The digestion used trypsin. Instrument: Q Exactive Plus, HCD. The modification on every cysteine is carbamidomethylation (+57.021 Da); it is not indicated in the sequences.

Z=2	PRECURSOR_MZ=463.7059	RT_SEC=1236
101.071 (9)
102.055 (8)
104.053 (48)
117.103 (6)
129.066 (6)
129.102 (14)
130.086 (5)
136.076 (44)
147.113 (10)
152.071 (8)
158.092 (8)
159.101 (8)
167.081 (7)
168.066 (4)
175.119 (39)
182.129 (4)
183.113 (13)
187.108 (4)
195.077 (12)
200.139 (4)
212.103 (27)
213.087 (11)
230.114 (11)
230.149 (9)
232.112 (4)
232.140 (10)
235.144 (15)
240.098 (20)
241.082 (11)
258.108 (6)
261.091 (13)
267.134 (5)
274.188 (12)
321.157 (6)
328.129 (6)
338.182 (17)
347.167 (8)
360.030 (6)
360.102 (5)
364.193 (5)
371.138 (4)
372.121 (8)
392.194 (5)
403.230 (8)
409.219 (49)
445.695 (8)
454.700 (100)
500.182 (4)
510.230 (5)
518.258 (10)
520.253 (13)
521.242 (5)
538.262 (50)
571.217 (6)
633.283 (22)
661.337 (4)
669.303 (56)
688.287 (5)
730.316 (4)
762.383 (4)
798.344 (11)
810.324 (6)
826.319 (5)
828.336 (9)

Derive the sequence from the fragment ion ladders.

The neutral mass calculated from the precursor m/z 463.7059 and charge 2+ is 925.397 Da.

From the C-terminus, the y series, with water plus one proton (19.018) as its origin:
y1 175.119: +156.101 = R
y2 338.182: +163.063 = Y
y3 409.219: +71.037 = A
y4 538.262: +129.043 = E
y5 669.303: +131.041 = M
y6 798.344: +129.041 = E
Mass difference, last y ion to MH+: 128.06 = Q

Matched peptide: QEMEAYR. Calculated mass: 925.396 Da.

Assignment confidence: 0.99
Ion assignments: 175.12 -> y1 | 338.18 -> y2 | 409.22 -> y3 | 538.26 -> y4 | 669.30 -> y5 | 798.34 -> y6 | 258.11 -> b2 | 158.09 -> y1-NH3 | 321.16 -> y2-NH3 | 392.19 -> y3-NH3 | 520.25 -> y4-H2O | 240.10 -> b2-H2O | 241.08 -> b2-NH3 | 371.14 -> b3-H2O | 372.12 -> b3-NH3 | 500.18 -> b4-H2O | 571.22 -> b5-H2O | 101.07 -> a1 | 230.11 -> a2 | 454.70 -> precursor-H2O++ | 261.09 -> int(EM) | 102.06 -> imm(E) | 104.05 -> imm(M) | 136.08 -> imm(Y)